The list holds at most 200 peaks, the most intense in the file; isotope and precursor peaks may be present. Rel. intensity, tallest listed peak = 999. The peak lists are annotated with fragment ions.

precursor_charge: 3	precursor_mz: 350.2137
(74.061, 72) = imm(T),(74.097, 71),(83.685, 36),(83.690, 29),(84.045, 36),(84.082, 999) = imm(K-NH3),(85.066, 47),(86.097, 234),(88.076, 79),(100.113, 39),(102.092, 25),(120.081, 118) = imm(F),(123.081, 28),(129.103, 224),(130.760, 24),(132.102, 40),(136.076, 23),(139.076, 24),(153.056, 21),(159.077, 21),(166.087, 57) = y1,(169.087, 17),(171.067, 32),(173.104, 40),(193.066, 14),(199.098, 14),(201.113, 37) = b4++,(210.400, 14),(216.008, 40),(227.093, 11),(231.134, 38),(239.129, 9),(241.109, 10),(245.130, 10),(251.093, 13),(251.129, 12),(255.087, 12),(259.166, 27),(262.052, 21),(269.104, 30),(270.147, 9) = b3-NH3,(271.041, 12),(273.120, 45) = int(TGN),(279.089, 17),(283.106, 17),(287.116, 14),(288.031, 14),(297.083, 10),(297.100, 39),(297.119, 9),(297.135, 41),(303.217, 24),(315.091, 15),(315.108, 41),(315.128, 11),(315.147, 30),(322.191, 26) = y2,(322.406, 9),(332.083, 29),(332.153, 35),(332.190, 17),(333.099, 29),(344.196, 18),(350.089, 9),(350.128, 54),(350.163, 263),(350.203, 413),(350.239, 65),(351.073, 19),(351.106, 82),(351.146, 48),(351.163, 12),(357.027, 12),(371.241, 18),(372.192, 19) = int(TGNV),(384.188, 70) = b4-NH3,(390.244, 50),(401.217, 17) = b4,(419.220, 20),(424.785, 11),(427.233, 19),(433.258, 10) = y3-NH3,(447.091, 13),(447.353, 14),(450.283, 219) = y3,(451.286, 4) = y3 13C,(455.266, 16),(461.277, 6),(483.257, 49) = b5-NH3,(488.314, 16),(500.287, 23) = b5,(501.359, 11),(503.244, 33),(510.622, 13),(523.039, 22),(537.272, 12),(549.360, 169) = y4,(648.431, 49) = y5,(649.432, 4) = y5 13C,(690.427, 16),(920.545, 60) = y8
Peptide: KTGNVVKRF 0.99
Modifications: none
Calculated monoisotopic mass: 1047.6189 Da
Share of listed intensity explained: 40%
Bonds covered: 6 of 8
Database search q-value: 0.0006
Protein match: WD repeat-containing protein 31 (WDR31, Q8NA23)
Organism: Homo sapiens

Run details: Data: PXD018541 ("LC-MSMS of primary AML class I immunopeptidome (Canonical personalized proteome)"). Derived from Homo sapiens. Sample details: material: leukemic blasts; clinical group: acute myeloid leukemia; extract: MHC class I peptides. No enzymatic digestion preceded the measurement of these peptides. Data acquired on Q Exactive HF.